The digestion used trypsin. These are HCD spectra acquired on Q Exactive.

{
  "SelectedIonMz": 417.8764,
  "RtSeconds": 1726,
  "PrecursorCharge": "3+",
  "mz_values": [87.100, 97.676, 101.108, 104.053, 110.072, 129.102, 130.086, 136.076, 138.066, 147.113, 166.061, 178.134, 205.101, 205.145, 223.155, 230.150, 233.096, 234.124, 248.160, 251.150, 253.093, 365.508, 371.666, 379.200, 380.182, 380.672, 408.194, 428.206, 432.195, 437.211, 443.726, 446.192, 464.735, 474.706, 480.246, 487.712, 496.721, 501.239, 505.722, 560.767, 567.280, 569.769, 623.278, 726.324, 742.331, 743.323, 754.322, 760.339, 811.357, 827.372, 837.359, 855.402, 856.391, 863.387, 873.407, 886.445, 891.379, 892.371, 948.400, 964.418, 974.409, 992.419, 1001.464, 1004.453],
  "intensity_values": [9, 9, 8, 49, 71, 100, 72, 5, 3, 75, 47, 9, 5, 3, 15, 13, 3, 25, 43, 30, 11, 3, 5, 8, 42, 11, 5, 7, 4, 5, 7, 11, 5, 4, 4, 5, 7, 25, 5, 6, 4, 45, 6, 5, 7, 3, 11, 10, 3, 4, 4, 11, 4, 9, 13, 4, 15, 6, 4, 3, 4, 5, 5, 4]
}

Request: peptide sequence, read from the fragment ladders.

From precursor m/z 417.8764 and charge 3+, the neutral mass comes to 1250.607 Da.

The y series is read from the C-terminus and starts from water plus a proton (19.018):
y1 147.113: +128.095 = K
y2 248.160: +101.047 = T
y3 379.200: +131.040 = M
y4 480.246: +101.046 = T
y5 567.280: +87.034 = S
y7 886.445: +319.165 = a mass that would fit R + Y
y8 1001.464: +115.019 = D
The last y ion falls 250.15 short of MH+, which corresponds to a mass that would fit H + L/I

The b ladder begins at 1.007 (a proton) and is read from the N-terminus:
b2 251.150: +250.143 = a mass that would fit H + L/I
b? 1004.453: +753.303 = an unassigned stretch
The last b ion falls 229.15 short of MH+ minus water, which corresponds to a mass that would fit K + T

Putting the steps together: [gap 250.143]D[gap 319.165]STMTK. This is not a full sequence.

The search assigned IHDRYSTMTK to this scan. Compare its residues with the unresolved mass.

The gap of 250.143 is IH, calculated 250.143.
The gap of 319.165 is RY, calculated 319.164.
The whole peptide comes to 1250.608 Da, against 1250.607 measured.

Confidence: 0.99
Assignments: 101.108 Imm-K, 104.053 Imm-M, 110.072 Imm-H, 129.102 y1-H2O, 130.086 y1-NH3, 136.076 Imm-Y, 147.113 y1, 205.101 internal-TM-CO, 223.155 a2, 230.150 y2-H2O, 233.096 internal-TM, 248.160 y2, 251.150 b2, 253.093 internal-HD, 379.200 y3, 380.182 y9³⁺, 428.206 b7-H2O²⁺, 437.211 b7²⁺, 443.726 y7²⁺, 480.246 y4, 501.239 y8²⁺, 560.767 y9-H2O²⁺, 567.280 y5, 569.769 y9²⁺, 855.402 b7-H2O, 856.391 b7-NH3, 886.445 y7, 1001.464 y8, 1004.453 b8